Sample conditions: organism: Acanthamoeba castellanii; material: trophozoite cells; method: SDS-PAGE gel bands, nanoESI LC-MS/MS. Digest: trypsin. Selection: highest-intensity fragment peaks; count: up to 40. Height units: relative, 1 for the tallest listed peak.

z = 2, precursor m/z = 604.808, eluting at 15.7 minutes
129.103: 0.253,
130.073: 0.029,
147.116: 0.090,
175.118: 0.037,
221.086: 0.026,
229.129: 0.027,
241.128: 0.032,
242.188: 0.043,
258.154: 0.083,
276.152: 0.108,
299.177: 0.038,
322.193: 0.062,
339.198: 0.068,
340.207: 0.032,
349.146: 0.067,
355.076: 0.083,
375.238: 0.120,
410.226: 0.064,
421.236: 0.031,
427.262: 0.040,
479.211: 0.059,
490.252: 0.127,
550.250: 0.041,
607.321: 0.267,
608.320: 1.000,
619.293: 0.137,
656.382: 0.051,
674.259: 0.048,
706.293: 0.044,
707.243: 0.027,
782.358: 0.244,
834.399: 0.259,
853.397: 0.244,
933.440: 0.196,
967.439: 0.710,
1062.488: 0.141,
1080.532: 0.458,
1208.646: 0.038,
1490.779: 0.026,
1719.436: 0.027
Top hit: KLNAYEDVEK
ID confidence: firm, 99%
Calculated mass: 1207.6085 Da | Bonds covered: 8 of 9 | Measured neutral mass: 1207.601 Da
Explained peaks:
y2 +EK: 276.15
y4 +DV: 490.25
y5 +E: 619.29
y6 +Y: 782.36
y7 +A: 853.40
y8 +N: 967.44
y9 +L: 1080.53
b2 +KL: 242.19
b4 +NA: 427.26
b7 +YED: 834.40
y1-H2O: 129.10
b3-NH3: 339.20